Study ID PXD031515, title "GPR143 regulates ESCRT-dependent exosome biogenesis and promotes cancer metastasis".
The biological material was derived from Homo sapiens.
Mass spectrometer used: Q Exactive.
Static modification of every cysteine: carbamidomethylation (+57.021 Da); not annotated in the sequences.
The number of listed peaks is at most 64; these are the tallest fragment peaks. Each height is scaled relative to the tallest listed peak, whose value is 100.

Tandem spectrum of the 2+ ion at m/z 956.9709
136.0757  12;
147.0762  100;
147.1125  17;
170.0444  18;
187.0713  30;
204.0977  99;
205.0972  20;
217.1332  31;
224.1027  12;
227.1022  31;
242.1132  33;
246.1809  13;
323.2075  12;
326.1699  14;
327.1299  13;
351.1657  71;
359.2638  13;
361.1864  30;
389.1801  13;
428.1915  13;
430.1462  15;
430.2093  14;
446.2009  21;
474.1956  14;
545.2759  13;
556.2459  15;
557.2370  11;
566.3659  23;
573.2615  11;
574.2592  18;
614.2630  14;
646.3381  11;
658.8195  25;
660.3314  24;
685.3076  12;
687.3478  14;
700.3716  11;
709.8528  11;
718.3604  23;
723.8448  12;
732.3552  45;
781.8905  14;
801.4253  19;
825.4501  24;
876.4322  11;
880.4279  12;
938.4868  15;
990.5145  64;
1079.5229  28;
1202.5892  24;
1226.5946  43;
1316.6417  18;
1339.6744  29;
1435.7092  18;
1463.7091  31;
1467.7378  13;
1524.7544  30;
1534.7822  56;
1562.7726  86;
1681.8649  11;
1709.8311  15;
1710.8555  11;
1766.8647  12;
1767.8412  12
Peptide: no confident match
Measured neutral mass: 1911.927 Da